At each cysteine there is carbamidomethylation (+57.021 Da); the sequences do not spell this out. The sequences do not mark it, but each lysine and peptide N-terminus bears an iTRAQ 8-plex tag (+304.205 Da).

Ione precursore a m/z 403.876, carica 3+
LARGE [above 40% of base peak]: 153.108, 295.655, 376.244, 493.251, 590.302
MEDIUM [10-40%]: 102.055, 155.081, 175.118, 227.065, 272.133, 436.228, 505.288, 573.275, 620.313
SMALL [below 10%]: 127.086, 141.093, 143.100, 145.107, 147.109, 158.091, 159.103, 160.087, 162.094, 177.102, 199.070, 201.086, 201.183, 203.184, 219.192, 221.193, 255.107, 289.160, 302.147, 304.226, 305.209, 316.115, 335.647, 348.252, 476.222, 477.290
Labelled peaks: y(4) at 493.251 | y(5) at 590.302 | b(1) at 376.244 | y(5) 2+ at 295.655 | b(3) at 620.313 | y(1) at 175.118 | b(2) at 505.288 | y(3) at 436.228 | imm(E) at 102.055 | int PG at 155.081 | y(2)-NH3 at 272.133 | y(5)-NH3 at 573.275 | tag ion at 305.209 | y(2) at 289.160 | a(2) at 477.290 | a(1) at 348.252 | y(4)-NH3 at 476.222 | int PG-CO at 127.086 | y(1)-NH3 at 158.091 | int PGF at 302.147
Putative IDs:
1) AEDPGFNR	99%
Chemical formula: C45[13C]7H80N15[15N]O17; Theoretical neutral mass: 1208.6093 Da; Neutral mass: 1208.606 Da; Stretches of unproven order: none

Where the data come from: The sample comes from Phaeodactylum tricornutum. Recorded for this sample: material: cells; fraction: fraction 2. These spectra were measured on LTQ Orbitrap Velos.